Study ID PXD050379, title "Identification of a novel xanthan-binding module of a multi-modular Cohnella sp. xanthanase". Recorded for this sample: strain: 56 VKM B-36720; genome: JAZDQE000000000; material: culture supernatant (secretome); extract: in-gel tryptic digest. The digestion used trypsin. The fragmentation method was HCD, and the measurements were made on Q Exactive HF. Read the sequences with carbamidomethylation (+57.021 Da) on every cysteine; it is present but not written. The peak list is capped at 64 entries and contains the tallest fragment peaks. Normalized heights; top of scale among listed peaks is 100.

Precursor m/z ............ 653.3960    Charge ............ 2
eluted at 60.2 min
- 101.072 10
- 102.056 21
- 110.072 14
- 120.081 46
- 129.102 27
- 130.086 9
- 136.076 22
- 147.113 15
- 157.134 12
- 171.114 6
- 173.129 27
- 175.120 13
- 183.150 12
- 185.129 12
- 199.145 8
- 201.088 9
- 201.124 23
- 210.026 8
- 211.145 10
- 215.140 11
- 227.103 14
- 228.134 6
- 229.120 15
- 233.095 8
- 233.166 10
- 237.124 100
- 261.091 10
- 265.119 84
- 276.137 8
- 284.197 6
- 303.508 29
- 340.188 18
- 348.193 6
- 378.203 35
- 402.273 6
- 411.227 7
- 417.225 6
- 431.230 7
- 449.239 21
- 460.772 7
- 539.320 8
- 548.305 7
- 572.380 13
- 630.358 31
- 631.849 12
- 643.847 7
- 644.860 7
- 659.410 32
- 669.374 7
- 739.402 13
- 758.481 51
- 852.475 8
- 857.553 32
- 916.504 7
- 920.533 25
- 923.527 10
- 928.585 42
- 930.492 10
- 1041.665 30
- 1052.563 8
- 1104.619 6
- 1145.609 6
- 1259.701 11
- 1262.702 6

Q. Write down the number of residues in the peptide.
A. Residues: 13.

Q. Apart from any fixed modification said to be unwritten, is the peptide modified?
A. No modifications to list.

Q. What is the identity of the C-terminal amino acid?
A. Lysine, written K.

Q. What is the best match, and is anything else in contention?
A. TYLAVVSAVAALK
Chance of being right: 99%
Lower-ranked matches: none

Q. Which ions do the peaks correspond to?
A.
y1 +K 147.113
y4 +AAL 402.273
y6 +AV 572.380
y7 +S 659.410
y8 +V 758.481
y9 +V 857.553
y10 +A 928.585
y11 +L 1041.665
b2 +TY 265.119
b3 +L 378.203
b4 +A 449.239
b5 +V 548.305
y1-H2O 129.102
y1-NH3 130.086
b4-H2O 431.230
a2 237.124
int. LA-CO 157.134
int. AV 171.114
int. LA 185.129
int. VV 199.145
int. LAV 284.197
int. YLA 348.193
Y immonium 136.076

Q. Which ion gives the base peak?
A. Identity of m/z 237.124: a2 - the first 2 residues (TY), charge 1+, minus CO.

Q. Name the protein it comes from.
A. PhoH-like protein (KB449_16705, A0ABT6TIS9, Cohnella hashimotonis), residues 144 to 156.